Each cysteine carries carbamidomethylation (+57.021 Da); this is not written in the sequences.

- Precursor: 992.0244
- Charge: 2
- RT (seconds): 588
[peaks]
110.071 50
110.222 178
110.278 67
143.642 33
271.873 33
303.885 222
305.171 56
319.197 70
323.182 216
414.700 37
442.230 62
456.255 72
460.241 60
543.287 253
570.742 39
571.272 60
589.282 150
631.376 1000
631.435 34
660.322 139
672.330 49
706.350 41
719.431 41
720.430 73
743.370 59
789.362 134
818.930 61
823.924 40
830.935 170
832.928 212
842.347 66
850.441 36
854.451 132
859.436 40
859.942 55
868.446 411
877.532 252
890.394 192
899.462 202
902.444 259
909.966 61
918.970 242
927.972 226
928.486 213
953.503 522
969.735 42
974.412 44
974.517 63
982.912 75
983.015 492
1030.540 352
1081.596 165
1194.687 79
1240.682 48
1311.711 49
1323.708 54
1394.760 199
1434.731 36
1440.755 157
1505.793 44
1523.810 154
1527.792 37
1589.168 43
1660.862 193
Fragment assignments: 319.20 = y_3 +ATK, 456.26 = y_4 +H, 543.29 = y_5 +S, 672.33 = y_6 +Q[+0.9840], 743.37 = y_7 +A, 953.50 = y_9 +PL, 1081.60 = y_10 +K, 1194.69 = y_11 +I, 1394.76 = y_13 +AE, 1523.81 = y_14 +E, 1660.86 = y_15 +H, 830.94 = y_15^2, 899.46 = y_16^2 +H, 927.97 = y_17^2 +G, 323.18 = b_3 +KGH, 460.24 = b_4 +H, 589.28 = b_5 +E, 660.32 = b_6 +A, 789.36 = b_7 +E, 902.44 = b_8 +I, 1030.54 = b_9 +K, 1240.68 = b_11 +PL, 1311.71 = b_12 +A, 1440.76 = b_13 +Q[+0.9840], 1527.79 = b_14 +S, 832.93 = b_15^2 +H, 868.45 = b_16^2 +A, 918.97 = b_17^2 +T, 1505.79 = y_14-H2O, 305.17 = b_3-H2O, 442.23 = b_4-H2O, 571.27 = b_5-H2O, 823.92 = b_15-H2O^2, 859.44 = b_16-H2O^2, 909.97 = b_17-H2O^2, 983.02 = parent-H2O^2, 110.07 = imm. H, 859.94 = b_16-H2O^2 M+1
Matches:
  KGHHEAEIKPLAQ[+0.9840]SHATK [possible]
  KGHHEAELKPLAQ[+0.9840]SHATK [possible]
Observed mass: 1982.034 Da

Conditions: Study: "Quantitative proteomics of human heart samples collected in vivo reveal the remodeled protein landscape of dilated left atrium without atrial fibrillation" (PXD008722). Taxon: Homo sapiens. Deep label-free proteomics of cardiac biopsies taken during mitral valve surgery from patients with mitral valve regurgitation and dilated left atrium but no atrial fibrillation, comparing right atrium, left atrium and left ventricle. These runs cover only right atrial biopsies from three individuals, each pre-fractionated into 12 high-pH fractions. Recorded for this sample: material: right atrium biopsy; clinical group: mitral valve regurgitation; fraction: 9. The digesting enzyme was trypsin. MS instrument: Q Exactive | fragmentation: HCD.